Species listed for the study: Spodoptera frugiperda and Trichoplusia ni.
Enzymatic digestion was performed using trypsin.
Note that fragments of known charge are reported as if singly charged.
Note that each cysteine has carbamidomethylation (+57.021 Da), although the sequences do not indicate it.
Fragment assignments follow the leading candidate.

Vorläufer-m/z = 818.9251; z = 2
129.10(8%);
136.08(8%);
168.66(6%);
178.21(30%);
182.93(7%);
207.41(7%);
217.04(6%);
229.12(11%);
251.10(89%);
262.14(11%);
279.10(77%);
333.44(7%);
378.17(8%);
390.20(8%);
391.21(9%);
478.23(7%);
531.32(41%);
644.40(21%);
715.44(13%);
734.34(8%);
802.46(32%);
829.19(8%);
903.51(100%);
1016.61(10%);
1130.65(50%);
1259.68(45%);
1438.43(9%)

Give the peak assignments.
262.14 y2 +DK; 531.32 y5 +GLV; 644.40 y6 +I; 715.44 y7 +A; 802.46 y8 +S; 903.51 y9 +T; 1016.61 y10 +I; 1130.65 y11 +N; 1259.68 y12 +E; 279.10 b2 +DY; 378.17 b3 +V; 734.34 b6 +ENI; 129.10 y1-H2O; 251.10 a2; 229.12 internal VE; 136.08 Y immonium

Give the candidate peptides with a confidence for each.
DYVENITSAIGLVDK 0.99

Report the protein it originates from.
Protein DIS3 homolog (LOC113500872, A0A7E5WAB7, Trichoplusia ni), residues 196 to 210.